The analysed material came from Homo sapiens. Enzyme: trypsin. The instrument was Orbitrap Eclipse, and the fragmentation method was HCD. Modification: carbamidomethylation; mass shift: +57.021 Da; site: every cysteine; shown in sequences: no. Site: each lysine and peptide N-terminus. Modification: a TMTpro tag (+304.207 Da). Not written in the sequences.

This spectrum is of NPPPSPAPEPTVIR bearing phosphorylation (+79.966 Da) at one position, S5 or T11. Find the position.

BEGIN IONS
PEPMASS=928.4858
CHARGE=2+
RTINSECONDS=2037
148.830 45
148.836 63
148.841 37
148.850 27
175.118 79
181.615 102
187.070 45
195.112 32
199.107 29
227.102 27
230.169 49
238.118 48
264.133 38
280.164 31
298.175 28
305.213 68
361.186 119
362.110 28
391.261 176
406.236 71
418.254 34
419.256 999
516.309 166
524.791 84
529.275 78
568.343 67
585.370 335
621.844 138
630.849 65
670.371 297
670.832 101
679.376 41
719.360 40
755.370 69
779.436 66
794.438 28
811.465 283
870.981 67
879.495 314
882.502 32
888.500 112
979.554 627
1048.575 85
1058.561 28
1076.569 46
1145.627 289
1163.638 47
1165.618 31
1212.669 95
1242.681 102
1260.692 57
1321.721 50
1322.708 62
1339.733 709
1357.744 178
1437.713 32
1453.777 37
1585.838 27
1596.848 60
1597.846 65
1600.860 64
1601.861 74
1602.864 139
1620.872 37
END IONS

A modification at S5 accounts for y7^2 at 406.236, y7 at 811.465 and y9 at 979.554, whereas one at T11 does not. Answer: S5 (NPPPS(+79.97)PAPEPTVIR).

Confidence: firm
Assigned peaks: y1 at 175.118, y5 at 585.370, y7 at 811.465, y7^2 at 406.236, y8 at 882.502, y9 at 979.554, y12^2 at 670.832, y13 at 1437.713, y13^2 at 719.360, b1 at 419.256, b2 at 516.309, y5-NH3 at 568.343, y7-NH3 at 794.438, y10-H3PO4 at 1048.575, y10-H3PO4^2 at 524.791, y11-H3PO4 at 1145.627, y12-H3PO4 at 1242.681, y12-H3PO4^2 at 621.844, y13-H3PO4 at 1339.733, y13-H3PO4^2 at 670.371, b5-H3PO4 at 779.436, a1 at 391.261, precursor-H3PO4^2 at 879.495, int PP at 195.112, int PT at 199.107, int PE at 227.102, int PTV-H2O at 280.164, int PTV at 298.175, int PPS(+79.97) at 362.110, tag ion at 305.213